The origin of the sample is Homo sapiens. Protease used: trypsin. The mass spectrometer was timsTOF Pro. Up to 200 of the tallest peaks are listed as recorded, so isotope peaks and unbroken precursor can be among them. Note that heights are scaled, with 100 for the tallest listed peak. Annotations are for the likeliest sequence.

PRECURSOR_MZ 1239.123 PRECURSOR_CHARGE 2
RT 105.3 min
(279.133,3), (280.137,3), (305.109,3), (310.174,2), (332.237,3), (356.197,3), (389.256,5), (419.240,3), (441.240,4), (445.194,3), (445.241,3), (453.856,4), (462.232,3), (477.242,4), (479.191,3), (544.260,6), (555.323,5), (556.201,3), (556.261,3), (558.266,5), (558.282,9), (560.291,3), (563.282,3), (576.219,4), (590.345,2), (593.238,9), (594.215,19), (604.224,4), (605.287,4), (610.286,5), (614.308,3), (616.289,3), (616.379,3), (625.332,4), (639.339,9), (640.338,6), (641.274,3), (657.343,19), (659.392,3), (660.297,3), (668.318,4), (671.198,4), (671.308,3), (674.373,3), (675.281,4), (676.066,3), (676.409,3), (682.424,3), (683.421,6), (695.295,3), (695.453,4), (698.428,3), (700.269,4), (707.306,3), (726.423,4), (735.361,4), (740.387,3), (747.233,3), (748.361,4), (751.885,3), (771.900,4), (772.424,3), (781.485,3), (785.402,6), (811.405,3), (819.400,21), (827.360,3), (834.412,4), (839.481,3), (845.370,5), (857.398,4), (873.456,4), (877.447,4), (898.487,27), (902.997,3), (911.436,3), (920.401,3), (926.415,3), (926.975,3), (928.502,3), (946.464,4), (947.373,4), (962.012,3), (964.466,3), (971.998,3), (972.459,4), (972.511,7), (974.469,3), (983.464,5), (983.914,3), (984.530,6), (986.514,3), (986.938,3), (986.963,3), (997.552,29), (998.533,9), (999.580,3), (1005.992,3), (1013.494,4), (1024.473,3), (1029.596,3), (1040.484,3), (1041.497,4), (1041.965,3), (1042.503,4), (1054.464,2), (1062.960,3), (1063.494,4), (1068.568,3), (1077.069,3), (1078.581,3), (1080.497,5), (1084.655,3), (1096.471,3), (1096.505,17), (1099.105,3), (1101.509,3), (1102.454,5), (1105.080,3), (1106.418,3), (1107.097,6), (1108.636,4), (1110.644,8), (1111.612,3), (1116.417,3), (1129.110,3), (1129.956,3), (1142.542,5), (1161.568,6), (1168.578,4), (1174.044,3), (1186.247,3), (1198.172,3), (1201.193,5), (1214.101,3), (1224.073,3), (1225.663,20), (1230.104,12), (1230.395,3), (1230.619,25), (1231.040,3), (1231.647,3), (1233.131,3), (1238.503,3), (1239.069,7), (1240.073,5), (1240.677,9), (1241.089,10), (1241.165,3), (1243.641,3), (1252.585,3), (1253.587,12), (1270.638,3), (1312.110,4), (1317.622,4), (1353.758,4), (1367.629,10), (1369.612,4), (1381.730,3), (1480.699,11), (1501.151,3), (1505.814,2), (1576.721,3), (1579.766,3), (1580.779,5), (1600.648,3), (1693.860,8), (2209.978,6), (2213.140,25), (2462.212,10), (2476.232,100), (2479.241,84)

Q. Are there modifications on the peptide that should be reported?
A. Yes, the following: propionamide on C19.

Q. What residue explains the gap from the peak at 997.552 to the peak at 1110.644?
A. gap=113.092; residue=leucine or isoleucine (L/I); residue mass=113.084

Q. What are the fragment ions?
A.
y4: 593.24
y6 +LI: 819.40
y8 +NY: 1096.51
y10 +GV: 1252.59
y11 +D: 1367.63
y12 +I: 1480.70
y13 +V: 1579.77
b4: 445.19
b5 +L: 558.28
b6 +V: 657.34
b7 +Q: 785.40
b8 +L: 898.49
b9 +V: 997.55
b10 +I: 1110.64
b11 +D: 1225.66
b6-H2O: 639.34
p-NH3++: 1230.62
b6-H2O 13C: 640.34
y13 13C: 1580.78

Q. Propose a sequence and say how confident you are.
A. SEVELVQLVIDGVNYLIDC(pam)ER [0.90]

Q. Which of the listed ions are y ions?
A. y4, y6, y8, y10, y11, y12 and y13.

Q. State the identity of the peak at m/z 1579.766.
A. m/z 1579.766, ion y13, the last 13 residues (VIDGVNYLIDCER), charge 1+.

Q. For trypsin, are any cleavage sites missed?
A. Count: 0.

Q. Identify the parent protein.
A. Creatine kinase U-type, mitochondrial (CKMT1A, P12532), residues 378 to 398.